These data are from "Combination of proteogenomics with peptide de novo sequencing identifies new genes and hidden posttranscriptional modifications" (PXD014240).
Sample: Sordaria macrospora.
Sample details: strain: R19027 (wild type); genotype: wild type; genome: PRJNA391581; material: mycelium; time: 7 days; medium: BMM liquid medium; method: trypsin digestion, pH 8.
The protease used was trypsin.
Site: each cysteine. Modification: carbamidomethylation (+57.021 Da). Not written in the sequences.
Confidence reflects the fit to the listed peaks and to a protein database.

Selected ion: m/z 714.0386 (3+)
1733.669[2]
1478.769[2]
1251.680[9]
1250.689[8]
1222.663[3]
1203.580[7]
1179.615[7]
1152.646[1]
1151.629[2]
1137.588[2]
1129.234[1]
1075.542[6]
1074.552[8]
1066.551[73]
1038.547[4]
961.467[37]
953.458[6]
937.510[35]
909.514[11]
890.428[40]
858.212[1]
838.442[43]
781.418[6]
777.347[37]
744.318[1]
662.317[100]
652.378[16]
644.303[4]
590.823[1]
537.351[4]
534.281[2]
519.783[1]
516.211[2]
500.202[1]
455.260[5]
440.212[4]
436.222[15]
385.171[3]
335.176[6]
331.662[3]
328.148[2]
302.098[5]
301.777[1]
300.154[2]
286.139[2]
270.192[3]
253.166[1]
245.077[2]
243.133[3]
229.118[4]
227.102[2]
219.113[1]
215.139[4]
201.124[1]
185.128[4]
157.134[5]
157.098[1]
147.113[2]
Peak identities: y1 = 147.113, int GV = 157.098, int LA-CO = 157.134, int LA = 185.128, int ID-CO = 201.124, int EL-CO = 215.139, int PE = 227.102, int ID = 229.118, int EL = 243.133, int DE = 245.077, b2-NH3 = 253.166, b2 = 270.192, int EGV = 286.139, int AID = 300.154, int DEG = 302.098, int PET = 328.148, y6++ = 331.662, y3 = 335.176, int PETG = 385.171, y4 = 436.222, int PETGM = 516.211, b5 = 537.351, y6-H2O = 644.303, b6 = 652.378, y6 = 662.317, y7 = 777.347, b7 = 781.418, b8 = 838.442, y8 = 890.428, a9 = 909.514, b9 = 937.510, y9 = 961.467, b10 = 1066.551, y10 = 1074.552, y11 = 1203.580
Leading candidate: LRGPIDEGVELAIDPETGMK
Certainty: very high, 99%
PTMs: none | Theoretical neutral mass: 2139.0882 Da | Precursor mass error: +2.7 ppm | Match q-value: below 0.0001 | Protein's organism: Sordaria macrospora | Measured neutral mass: 2139.094 Da | Residues the ladder does not order: L1-R2, G3-I5, P15-E16, G18-M19